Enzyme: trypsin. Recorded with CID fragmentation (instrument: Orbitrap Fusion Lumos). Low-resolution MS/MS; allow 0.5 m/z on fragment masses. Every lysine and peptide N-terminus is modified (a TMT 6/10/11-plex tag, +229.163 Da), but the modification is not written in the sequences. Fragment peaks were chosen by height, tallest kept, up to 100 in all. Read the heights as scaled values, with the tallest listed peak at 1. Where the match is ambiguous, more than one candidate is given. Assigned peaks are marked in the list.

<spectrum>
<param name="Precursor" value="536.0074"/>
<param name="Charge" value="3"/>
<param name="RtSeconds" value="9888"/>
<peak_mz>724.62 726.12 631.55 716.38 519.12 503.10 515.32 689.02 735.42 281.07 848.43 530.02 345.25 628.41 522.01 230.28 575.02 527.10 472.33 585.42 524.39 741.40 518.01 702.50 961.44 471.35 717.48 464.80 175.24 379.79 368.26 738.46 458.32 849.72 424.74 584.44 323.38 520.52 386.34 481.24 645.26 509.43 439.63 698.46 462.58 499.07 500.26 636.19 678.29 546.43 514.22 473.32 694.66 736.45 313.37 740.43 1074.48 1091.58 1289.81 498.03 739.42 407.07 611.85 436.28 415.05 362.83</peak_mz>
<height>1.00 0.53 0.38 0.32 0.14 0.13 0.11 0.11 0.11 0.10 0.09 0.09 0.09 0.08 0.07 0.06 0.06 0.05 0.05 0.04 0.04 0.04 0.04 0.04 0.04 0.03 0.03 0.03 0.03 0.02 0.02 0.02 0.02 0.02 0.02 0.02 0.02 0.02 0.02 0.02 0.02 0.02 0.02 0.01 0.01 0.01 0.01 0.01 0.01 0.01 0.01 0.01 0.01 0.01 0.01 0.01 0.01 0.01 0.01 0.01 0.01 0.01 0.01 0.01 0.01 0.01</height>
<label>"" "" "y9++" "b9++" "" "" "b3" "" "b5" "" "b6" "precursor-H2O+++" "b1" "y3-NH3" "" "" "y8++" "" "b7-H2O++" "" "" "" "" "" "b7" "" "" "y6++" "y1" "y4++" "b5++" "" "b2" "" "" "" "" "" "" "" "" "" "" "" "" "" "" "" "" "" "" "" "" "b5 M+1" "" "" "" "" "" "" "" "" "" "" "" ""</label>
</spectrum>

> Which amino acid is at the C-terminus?
Arginine [R].

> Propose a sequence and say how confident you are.
DLGYGLLLKR - 99%

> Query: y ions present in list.
y1, y4, y6, y8 and y9.